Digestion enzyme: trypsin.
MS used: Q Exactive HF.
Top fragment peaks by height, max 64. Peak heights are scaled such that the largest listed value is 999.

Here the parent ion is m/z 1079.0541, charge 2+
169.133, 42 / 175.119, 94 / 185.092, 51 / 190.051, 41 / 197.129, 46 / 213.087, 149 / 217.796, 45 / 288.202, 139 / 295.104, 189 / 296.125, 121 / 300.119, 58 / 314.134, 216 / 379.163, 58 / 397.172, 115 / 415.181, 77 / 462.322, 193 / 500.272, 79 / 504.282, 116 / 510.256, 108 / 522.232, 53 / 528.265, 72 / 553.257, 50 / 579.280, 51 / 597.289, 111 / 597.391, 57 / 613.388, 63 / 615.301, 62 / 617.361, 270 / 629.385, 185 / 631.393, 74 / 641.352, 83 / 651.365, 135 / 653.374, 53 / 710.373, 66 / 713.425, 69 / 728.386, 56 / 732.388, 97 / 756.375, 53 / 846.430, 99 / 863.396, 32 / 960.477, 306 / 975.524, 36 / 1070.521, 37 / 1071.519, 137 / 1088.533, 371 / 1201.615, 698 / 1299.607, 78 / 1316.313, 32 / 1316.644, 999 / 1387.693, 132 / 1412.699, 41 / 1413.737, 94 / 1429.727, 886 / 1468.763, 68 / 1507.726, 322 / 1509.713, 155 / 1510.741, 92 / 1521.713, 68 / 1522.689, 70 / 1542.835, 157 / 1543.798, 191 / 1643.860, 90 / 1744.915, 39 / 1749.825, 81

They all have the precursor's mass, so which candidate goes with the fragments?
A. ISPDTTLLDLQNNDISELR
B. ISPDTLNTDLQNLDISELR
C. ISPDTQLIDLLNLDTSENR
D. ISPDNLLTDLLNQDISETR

The answer is A, ISPDTTLLDLQNNDISELR. Matched b and y ions by option: 15 for A, 8 for B, 3 for C and 2 for D.

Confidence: very high
Fragment assignments: 175.119 y1+; 185.092 int SP; 213.087 int PD; 288.202 y2+; 296.125 int PDT-H2O; 300.119 int SPD; 314.134 int PDT; 415.181 int PDTT; 504.282 y4+; 528.265 int PDTTL; 597.289 b6-H2O+; 615.301 b6+; 617.361 y5+; 641.352 int PDTTLL; 710.373 b7-H2O+; 728.386 b7+; 732.388 y6+; 846.430 y7+; 960.477 y8+; 1070.521 y9-H2O+; 1071.519 y9-NH3+; 1088.533 y9+; 1201.615 y10+; 1299.607 y11-NH3+; 1316.644 y11+; 1412.699 y12-NH3+; 1429.727 y12+; 1643.860 y14+; 1744.915 y15+